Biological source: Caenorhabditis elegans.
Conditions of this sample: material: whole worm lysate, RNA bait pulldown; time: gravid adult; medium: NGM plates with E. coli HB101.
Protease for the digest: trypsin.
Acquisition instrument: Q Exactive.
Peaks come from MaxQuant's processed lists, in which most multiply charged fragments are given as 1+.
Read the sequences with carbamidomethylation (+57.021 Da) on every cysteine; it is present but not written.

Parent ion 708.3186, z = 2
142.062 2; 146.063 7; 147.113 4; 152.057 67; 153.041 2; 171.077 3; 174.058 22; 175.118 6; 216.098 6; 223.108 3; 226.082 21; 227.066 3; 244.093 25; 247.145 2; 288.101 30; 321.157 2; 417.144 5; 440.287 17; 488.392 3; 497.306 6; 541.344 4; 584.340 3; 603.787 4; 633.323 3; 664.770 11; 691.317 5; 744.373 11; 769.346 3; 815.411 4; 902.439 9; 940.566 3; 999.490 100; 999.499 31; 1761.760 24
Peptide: [+42.0106]-MNEPSACSGPPVK
Match confidence: 0.99
PTMs: acetylation on the N-terminus; Formula: C58H94N16O21S2; Theoretical neutral mass: 1414.6221 Da; From protein: Mediator of RNA polymerase II transcription subunit 19 (mdt-19, Q9N4F2); Neutral mass: 1414.623 Da; Residues whose order the peaks leave open: P10-V12
Fragment annotation:
| m/z | ion |
|---|---|
| 146.063 | a1 |
| 147.113 | y1 |
| 174.058 | b1 |
| 216.098 | int NE-28 |
| 226.082 | int NE-18 |
| 244.093 | int NE |
| 288.101 | b2 |
| 417.144 | b3 |
| 440.287 | y4 |
| 497.306 | y5 |
| 584.340 | y6 |
| 744.373 | y7 |
| 815.411 | y8 |
| 902.439 | y9 |
| 999.490 | y10 |